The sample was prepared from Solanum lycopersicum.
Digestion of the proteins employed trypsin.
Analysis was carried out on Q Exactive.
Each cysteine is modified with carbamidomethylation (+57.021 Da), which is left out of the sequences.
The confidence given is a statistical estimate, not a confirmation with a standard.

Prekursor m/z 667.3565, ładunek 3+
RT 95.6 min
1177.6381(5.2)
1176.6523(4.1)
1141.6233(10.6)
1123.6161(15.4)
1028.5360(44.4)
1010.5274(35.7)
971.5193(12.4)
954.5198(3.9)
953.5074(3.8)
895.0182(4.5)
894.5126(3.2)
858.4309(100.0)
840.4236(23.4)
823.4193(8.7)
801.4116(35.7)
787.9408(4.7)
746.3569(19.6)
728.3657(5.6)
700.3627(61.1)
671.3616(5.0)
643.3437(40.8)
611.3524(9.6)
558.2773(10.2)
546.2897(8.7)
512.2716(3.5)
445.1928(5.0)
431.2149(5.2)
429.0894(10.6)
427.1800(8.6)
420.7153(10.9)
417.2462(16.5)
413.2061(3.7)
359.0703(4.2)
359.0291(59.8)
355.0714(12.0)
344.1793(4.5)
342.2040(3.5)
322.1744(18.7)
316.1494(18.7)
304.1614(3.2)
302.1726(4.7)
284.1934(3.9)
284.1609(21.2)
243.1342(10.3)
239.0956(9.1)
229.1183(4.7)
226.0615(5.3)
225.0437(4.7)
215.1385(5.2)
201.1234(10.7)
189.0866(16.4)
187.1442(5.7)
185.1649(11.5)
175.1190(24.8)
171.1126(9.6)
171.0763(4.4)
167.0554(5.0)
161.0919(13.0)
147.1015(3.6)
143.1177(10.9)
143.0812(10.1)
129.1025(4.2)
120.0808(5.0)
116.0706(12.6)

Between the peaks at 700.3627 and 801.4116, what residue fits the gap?
The distance between the peaks is 101.0489, which fits the residue mass of threonine (T), 101.0477.

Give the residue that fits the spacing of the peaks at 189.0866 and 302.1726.
Gap of 113.0860 observed, consistent with residue mass 113.0841 for leucine or isoleucine (L/I).

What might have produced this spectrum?
STLESLDILGLGTGPEIER - confident

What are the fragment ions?
175.1190	y1
304.1614	y2
417.2462	y3
546.2897	y4
643.3437	y5
322.1744	y5 2+
700.3627	y6
801.4116	y7
858.4309	y8
971.5193	y9
1028.5360	y10
1141.6233	y11
189.0866	b2
302.1726	b3
431.2149	b4
746.3569	b7
840.4236	y8-H2O
420.7153	y8-H2O 2+
953.5074	y9-H2O
1010.5274	y10-H2O
1123.6161	y11-H2O
171.0763	b2-H2O
284.1609	b3-H2O
413.2061	b4-H2O
954.5198	b9-H2O
161.0919	a2
143.1177	LG-CO internal
171.1126	LG internal
187.1442	TL-CO internal
201.1234	SL internal
215.1385	TL internal
229.1183	LD internal
243.1342	LE internal
316.1494	SLD internal
342.2040	LDI internal
344.1793	TLE internal
445.1928	ESLD internal